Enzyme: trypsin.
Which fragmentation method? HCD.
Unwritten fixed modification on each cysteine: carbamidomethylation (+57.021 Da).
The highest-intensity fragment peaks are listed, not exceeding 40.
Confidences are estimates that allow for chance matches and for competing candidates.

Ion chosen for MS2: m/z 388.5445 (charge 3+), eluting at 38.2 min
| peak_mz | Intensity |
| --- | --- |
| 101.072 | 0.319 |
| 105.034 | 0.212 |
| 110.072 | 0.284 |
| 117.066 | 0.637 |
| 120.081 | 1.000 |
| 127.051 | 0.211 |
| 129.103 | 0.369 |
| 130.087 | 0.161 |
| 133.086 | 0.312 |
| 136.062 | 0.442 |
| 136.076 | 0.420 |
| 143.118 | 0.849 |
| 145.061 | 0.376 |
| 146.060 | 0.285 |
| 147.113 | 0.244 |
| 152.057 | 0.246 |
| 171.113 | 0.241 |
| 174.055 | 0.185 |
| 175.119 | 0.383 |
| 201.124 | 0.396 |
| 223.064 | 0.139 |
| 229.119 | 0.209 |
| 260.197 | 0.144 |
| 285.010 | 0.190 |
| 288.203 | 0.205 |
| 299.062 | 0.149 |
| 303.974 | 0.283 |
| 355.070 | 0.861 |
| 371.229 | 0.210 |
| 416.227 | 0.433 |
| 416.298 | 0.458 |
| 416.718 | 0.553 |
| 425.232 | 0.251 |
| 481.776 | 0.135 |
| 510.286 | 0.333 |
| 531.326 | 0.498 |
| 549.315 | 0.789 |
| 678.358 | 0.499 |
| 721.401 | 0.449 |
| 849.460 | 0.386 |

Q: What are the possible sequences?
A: GSGIQW(+3.99)DLRK (good)

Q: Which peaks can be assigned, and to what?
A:
147.113: y(1)
416.298: y(3)
531.326: y(4)
721.401: y(5)
849.460: y(6)
425.232: y(6)^2+
481.776: y(7)^2+
510.286: y(8)^2+
145.061: b(2)
129.103: y(1)-H2O
130.087: y(1)-NH3
416.227: y(6)-H2O^2+
416.718: y(6)-NH3^2+
127.051: b(2)-H2O
117.066: a(2)
101.072: imm(Q)

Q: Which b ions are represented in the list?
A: b2.

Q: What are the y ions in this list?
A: y1, y3, y4, y5, y6, y7 and y8.

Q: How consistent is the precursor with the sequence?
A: Error +1.9 ppm vs. calculated m/z 388.5438.